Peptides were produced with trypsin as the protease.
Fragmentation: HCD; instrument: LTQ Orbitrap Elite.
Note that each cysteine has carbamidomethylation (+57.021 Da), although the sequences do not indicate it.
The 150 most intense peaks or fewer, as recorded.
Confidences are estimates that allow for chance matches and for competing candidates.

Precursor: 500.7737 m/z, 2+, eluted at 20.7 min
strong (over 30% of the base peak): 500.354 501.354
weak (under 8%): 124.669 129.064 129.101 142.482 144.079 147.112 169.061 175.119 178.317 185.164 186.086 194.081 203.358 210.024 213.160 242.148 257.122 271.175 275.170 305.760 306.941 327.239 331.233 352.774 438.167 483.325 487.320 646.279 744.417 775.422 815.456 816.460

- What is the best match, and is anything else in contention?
  GQAEQLVQK
Probability: 99%

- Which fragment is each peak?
  y1 = 147.11, y2 = 275.17, y4 = 487.32, y6 = 744.42, y7 = 815.46, b2 = 186.09, b3 = 257.12, y1-18 = 129.10, b2-17 = 169.06, y7 M+1 = 816.46

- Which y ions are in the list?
  y1, y2, y4, y6 and y7.